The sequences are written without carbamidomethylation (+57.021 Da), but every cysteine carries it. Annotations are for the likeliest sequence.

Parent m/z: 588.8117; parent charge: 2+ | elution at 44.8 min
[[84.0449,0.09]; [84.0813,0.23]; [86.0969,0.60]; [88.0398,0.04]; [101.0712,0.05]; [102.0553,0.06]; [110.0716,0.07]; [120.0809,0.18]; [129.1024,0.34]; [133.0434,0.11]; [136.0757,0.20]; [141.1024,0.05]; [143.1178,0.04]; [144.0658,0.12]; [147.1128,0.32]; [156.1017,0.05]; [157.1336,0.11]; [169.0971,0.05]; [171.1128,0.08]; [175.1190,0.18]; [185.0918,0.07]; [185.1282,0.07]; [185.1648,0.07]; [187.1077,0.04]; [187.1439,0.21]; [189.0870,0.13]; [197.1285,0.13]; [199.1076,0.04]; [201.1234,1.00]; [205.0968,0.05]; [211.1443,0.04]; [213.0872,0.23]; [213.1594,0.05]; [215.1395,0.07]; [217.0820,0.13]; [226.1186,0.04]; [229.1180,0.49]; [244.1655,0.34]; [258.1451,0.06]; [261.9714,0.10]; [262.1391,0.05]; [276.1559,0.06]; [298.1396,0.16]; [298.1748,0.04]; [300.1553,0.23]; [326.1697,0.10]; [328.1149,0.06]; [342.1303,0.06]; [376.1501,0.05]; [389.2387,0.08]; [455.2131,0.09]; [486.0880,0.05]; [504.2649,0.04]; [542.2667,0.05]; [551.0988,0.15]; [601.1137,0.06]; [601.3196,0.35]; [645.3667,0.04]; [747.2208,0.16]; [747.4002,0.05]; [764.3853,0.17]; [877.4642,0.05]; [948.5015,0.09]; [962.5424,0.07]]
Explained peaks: 147.11 [y1 +K], 276.16 [y2 +E], 389.24 [y3 +I], 504.26 [y4 +D], 601.32 [y5 +P], 764.39 [y6 +Y], 877.46 [y7 +L], 948.50 [y8 +A], 229.12 [b2 +DI], 300.16 [b3 +A], 129.10 [y1-18], 258.15 [y2-18], 88.04 [a1], 201.12 [a2], 157.13 [int IA-28], 185.09 [int PD-28], 185.13 [int IA], 213.09 [int PD], 326.17 [int PDI], 376.15 [int YPD], 455.21 [int PDIE], 84.04 [immonium E-18], 84.08 [immonium K-17], 86.10 [immonium L/I], 102.06 [immonium E], 136.08 [immonium Y]
Rank 1: DIALYPDIEK
Probability: 99%
Alternative assignments: none in contention
Modified residues: none
Elemental formula: C54H85N11O18
Calculated monoisotopic mass: 1175.6074 Da
Mass error: +1.2 ppm
Backbone bonds with an ion: 8 of 9
Protein: Microtubule-associated protein (MAP4, A0A8C0P3H4)
Organism: Canis lupus
Order not fixed by the main ion series: D1-I2

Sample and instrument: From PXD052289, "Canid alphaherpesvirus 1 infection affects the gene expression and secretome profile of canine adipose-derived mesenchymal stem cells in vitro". Sample from Canis lupus familiaris. Experimental condition: material: secretome (conditioned medium) of adipose-derived mesenchymal stem cells; medium: DMEM low glucose. The protein sample was treated with trypsin for digestion. Instrument of acquisition: Q Exactive Plus.